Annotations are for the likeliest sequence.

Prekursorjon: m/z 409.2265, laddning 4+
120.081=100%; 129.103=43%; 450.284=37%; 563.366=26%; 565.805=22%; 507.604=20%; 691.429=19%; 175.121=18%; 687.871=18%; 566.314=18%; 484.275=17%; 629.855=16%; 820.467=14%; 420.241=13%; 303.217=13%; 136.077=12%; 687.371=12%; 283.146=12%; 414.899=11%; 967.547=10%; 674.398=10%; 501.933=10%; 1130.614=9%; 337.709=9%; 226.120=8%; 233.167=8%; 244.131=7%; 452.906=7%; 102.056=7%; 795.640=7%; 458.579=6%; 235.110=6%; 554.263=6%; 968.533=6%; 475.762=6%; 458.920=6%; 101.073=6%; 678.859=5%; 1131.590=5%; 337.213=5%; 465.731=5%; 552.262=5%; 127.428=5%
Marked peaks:
immonium Q: 101.07
immonium E: 102.06
immonium F: 120.08
immonium Y: 136.08
y1: 175.12
a2: 233.17
b4-NH3(2+): 244.13
y2: 303.22
y5-NH3(2+): 337.71
y9(3+): 420.24
y3: 450.28
y10(3+): 458.58
y7-NH3(2+): 475.76
y7(2+): 484.28
y11(3+): 507.60
int(FDKY): 554.26
y4: 563.37
y8(2+): 565.81
y9(2+): 629.86
y5-NH3: 674.40
y10-NH3(2+): 678.86
y10(2+): 687.37
y10(2+)+i: 687.87
y5: 691.43
y6: 820.47
y7: 967.55
y8: 1130.61
Best match: IFDKYFEQLFKR
Assignment confidence: 99%
Other candidates: n/a
Elemental formula: C80H116N18O19
Theoretical neutral mass: 1632.8664 Da
Explained intensity: 74%
Backbone bonds with an ion: 11 of 11
Source protein: AIPR protein (C3Y92_08610, A0A4P6HK60)
Order taken from the database: none

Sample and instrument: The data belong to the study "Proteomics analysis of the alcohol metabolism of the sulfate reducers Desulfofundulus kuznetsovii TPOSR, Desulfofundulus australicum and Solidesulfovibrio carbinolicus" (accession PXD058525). Recorded for this sample: material: cells; genotype: wild type; treatment: electron donor: methanol; dose: 20 mM; medium: sulfate basal medium with cobalt and vitamin B12; time: mid-exponential phase. The proteins were cleaved with trypsin. Spectra from Orbitrap Exploris 480, fragmentation method HCD.